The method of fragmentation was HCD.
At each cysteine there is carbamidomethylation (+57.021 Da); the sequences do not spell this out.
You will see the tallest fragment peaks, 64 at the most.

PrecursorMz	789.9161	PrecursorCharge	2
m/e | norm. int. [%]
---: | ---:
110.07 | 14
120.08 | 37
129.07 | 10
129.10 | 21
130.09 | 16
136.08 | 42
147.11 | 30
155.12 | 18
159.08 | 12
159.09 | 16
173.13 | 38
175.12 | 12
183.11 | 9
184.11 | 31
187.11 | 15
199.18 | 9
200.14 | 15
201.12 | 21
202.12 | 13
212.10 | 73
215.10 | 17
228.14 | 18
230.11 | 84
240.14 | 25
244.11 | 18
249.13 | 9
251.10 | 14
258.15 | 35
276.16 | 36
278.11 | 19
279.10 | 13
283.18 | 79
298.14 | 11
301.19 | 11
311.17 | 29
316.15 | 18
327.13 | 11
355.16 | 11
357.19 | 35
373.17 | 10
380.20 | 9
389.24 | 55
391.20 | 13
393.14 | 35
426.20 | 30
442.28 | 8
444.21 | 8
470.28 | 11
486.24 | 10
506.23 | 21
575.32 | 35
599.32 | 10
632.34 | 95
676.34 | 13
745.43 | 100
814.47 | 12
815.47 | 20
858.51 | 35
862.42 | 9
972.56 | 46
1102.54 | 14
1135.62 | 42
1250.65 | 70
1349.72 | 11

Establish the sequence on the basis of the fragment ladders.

The precursor sits at m/z 789.9161 with charge 2+, so the neutral mass is 1577.818 Da.

y ions in order from the C-terminus, measured from water plus a proton (19.018):
y1 147.11: +128.09 = K
y2 276.16: +129.05 = E
y3 389.24: +113.08 = L/I
y4 575.32: +186.08 = W
y5 632.34: +57.02 = G
y6 745.43: +113.09 = L/I
y7 858.51: +113.08 = L/I
y8 972.56: +114.05 = N
y9 1135.62: +163.06 = Y
y10 1250.65: +115.03 = D
y11 1349.72: +99.07 = V
What remains between the final y ion and the whole peptide (MH+)? 229.10 = maybe Q + T; order not shown

b series, N-terminal residue first, counted from a proton (1.007):
b? 129.07: +128.06 = maybe Q, or A + G; order not shown
b? 230.11: +101.04 = T
b? 444.21: +214.10 = maybe D + V; order not shown

From these steps alone: <gap 128.06>TVDYNLLGWLEK. Each L may be isoleucine.

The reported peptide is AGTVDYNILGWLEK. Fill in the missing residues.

Gap 128.06 -> AG (128.059)
The peptide's calculated mass is 1577.809 Da.

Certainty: confident
Interpreted peaks: 147.11: y1, 276.16: y2, 389.24: y3, 575.32: y4, 632.34: y5, 745.43: y6, 858.51: y7, 972.56: y8, 1135.62: y9, 1250.65: y10, 1349.72: y11, 129.07: b2, 230.11: b3, 444.21: b5, 129.10: y1-H2O, 130.09: y1-NH3, 258.15: y2-H2O, 212.10: b3-H2O, 311.17: b4-H2O, 426.20: b5-H2O, 202.12: a3, 159.08: internal GT, 173.13: internal TV-CO, 183.11: internal TV-H2O, 187.11: internal VD-CO, 200.14: internal NI-CO, 201.12: internal TV, 215.10: internal VD, 228.14: internal NI, 244.11: internal GW, 251.10: internal DY-CO, 278.11: internal YN, 279.10: internal DY, 298.14: internal TVD-H2O, 316.15: internal TVD, 357.19: internal LGW, 373.17: internal GTVD, 391.20: internal YNI, 393.14: internal DYN, 470.28: internal ILGW, 486.24: internal GWLE, 506.23: internal DYNI, 136.08: imm Y, 159.09: imm W